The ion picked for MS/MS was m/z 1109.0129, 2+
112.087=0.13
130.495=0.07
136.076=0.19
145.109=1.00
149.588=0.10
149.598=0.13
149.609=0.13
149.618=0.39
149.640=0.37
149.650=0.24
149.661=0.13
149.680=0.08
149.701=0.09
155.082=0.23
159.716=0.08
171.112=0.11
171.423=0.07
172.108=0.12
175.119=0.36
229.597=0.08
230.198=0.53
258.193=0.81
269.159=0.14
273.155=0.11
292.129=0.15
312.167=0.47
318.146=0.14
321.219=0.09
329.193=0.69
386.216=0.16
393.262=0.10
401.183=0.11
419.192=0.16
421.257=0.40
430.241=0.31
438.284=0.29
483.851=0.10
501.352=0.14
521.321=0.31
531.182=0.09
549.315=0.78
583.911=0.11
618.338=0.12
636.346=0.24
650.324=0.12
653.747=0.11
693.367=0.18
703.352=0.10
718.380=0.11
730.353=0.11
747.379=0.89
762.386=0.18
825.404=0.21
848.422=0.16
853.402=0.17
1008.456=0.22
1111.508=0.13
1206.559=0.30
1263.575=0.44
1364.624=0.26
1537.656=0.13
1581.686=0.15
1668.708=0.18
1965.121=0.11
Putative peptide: [+144.1021]-LYQSGC[+57.0215]TGPTC[+57.0215]TPGYTPGR (almost certain)
Chemical formula: C91[13C]3H145N26[15N]O31S2
Calculated mass: 2216.0112 Da
Error: +0.0 ppm
Explained intensity: 70%
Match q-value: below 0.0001
Neutral mass: 2216.011 Da
Annotated peaks: whole tag = 145.109, y_7 = 747.379, b_1 = 258.193, b_3 = 549.315, y_3 = 329.193, a_1 = 230.198, y_3-NH3 = 312.167, y_12 = 1263.575, b_2 = 421.257, y_1 = 175.119, y_4 = 430.241, a_3 = 521.321, y_11 = 1206.559, y_13 = 1364.624, b_4 = 636.346, int(GP) = 155.082, y_9 = 1008.456, a_6 = 825.404, immonium Y = 136.076, y_16 = 1668.708, b_5 = 693.367, b_6 = 853.402, y_8 = 848.422, int(TPGY) = 419.192, y_15 = 1581.686, int(YQ) = 292.129, int(PGY) = 318.146, immonium R-NH3 = 112.087, b_4-H2O = 618.338, y_6 = 650.324, y_7-NH3 = 730.353, a_2 = 393.262

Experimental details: Source organism: Mus musculus. Sample conditions: material: sperm; itraq mix: Cmtm4 knockout and wild type. The peptides result from digestion with trypsin. The experiment used Q Exactive as its mass spectrometer.